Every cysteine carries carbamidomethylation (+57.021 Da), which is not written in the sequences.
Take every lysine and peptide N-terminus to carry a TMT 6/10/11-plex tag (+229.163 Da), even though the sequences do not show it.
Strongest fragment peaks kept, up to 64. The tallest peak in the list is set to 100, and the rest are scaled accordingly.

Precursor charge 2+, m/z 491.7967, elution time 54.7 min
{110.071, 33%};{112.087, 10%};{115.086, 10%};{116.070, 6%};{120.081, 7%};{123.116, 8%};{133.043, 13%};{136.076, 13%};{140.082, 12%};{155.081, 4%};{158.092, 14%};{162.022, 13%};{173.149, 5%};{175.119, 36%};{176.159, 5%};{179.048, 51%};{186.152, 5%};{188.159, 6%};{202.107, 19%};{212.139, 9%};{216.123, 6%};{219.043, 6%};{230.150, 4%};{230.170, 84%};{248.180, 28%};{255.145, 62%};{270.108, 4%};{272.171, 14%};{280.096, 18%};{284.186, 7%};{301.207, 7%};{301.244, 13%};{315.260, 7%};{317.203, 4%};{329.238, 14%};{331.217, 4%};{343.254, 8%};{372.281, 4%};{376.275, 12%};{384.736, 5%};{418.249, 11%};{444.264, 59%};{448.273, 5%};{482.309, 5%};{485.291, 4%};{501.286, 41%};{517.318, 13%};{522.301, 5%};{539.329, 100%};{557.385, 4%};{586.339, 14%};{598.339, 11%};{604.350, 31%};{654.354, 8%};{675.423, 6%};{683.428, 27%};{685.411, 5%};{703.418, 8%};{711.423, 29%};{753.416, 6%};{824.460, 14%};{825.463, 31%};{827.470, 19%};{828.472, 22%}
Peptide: VDGPLPR (99%)
Mods: only the fixed ones | Monoisotopic mass: 981.5810 Da | Error: -2.2 ppm | Matched intensity: 50% | Cleavages seen: 6 of 6 | Neutral mass: 981.579 Da
Fragment assignments: 175.119 is y1 +R | 272.171 is y2 +P | 482.309 is y4 +PL | 539.329 is y5 +G | 654.354 is y6 +D | 329.238 is b1 +V | 444.264 is b2 +D | 501.286 is b3 +G | 598.339 is b4 +P | 711.423 is b5 +L | 158.092 is y1-NH3 | 255.145 is y2-NH3 | 522.301 is y5-NH3 | 301.244 is a1 | 683.428 is a5 | 270.108 is int(DGP) | 112.087 is Imm-R-NH3 | 230.170 is cleaved tag

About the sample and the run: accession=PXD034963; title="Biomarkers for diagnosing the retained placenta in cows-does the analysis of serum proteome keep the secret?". The sample derives from Bos taurus. Sample conditions: material: serum; time: 12-24 h after calving; mixed groups: retained placenta and physiologic puerperium samples plus pooled internal standard. Proteins were digested with trypsin. The spectra were recorded on Q Exactive.